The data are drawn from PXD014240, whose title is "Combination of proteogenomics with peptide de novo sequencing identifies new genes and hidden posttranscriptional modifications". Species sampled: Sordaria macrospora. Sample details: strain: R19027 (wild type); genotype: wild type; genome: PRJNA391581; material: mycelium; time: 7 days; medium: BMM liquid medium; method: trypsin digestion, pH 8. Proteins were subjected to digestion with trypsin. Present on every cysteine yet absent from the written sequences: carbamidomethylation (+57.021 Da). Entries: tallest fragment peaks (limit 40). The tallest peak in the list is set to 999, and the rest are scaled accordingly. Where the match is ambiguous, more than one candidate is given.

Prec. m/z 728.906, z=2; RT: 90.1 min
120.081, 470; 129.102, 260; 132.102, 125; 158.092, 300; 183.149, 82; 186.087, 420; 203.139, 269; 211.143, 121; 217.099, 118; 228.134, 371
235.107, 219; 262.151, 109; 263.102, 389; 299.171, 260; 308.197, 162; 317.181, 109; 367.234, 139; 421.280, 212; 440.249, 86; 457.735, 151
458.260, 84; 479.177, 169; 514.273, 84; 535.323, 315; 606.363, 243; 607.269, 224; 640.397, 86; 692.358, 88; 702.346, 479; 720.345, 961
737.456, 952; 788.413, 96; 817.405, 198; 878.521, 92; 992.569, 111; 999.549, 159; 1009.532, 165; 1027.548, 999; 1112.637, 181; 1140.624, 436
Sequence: FDTDKLPPILNAL - 99%
Formula: C68H109N15O20 | Calculated monoisotopic mass: 1455.7973 Da | Bond coverage: 10 of 12 | Protein match: ATP synthase subunit beta (SMACR_04164, A0A8S8ZKG8) | Position in protein: 63-75 | Species: Sordaria macrospora | Precursor neutral mass: 1455.797 Da | Peptide ends: one end was not made by the enzyme | Stretches of unproven order: F1-D2, T3-D4
Marked peaks: immonium F 120.081, y1 132.102, internal NA-CO 158.092, internal LP-CO 183.149, internal NA 186.087, y2 203.139, internal LP 211.143, internal LN 228.134, a2 235.107, b2 263.102, y3-H2O 299.171, internal LPP 308.197, y3 317.181, internal LPPI 421.280, b8++ 457.735, internal TDKL 458.260, b4 479.177, b9++ 514.273, internal PPILN 535.323, internal PPILNA 606.363, b5 607.269, y6 640.397, a6 692.358, b6-H2O 702.346, b6 720.345, y7 737.456, b7 817.405, a9 999.549, b9-H2O 1009.532, b9 1027.548, a10 1112.637, b10 1140.624